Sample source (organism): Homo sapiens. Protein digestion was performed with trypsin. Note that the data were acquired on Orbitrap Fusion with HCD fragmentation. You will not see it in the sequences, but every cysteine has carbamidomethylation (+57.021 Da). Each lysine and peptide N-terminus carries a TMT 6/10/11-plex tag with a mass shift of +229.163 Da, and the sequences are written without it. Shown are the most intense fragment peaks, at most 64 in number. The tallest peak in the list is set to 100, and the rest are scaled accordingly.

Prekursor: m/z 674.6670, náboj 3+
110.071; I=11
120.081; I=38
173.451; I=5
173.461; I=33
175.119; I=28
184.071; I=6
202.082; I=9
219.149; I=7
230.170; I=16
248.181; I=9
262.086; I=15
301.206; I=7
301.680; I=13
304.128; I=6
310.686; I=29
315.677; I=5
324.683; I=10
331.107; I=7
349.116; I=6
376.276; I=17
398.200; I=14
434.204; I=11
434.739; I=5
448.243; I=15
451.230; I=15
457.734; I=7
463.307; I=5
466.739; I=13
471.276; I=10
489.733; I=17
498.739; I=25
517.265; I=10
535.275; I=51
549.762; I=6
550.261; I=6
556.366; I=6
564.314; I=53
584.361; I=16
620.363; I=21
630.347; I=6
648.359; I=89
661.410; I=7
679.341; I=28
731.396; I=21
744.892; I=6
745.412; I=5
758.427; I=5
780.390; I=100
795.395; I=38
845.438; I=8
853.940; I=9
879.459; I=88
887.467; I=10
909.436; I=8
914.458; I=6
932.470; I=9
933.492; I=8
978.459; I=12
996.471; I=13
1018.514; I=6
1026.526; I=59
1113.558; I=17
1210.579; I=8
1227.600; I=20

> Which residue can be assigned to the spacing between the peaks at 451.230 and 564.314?
The peaks are 113.084 apart, matching leucine or isoleucine (L/I) with residue mass 113.084.

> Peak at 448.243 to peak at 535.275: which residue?
The gap comes to 87.032. The residue that fits is serine (S), residue mass 87.032.

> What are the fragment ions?
175.119	y1+
451.230	y3+
564.314	y4+
679.341	y5+
780.390	y6+
879.459	y7+
1026.526	y8+
1113.558	y9+
1227.600	y10+
301.206	b1+
448.243	b2+
535.275	b3+
648.359	b4+
795.395	b5+
909.436	b6+
996.471	b7+
434.204	y3-NH3+
1210.579	y10-NH3+
471.276	b3-CH4SO+
517.265	b3-H2O+
584.361	b4-CH4SO+
630.347	b4-H2O+
731.396	b5-CH4SO+
845.438	b6-CH4SO+
932.470	b7-CH4SO+
978.459	b7-H2O+
620.363	a4+
184.071	int. NS-H2O
202.082	int. NS
262.086	int. M(+15.99)N
331.107	int. M(+15.99)NS-H2O
349.116	int. M(+15.99)NS
120.081	F immonium
230.170	whole tag

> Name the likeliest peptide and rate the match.
AM(+15.99)SIM(+15.99)NSFVTDIFER (prob. 99%)

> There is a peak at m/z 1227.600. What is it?
m/z 1227.600 is assigned as y10+, that is, the last 10 residues (NSFVTDIFER), charge 1+.

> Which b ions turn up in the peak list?
b1, b2, b3, b4, b5, b6 and b7.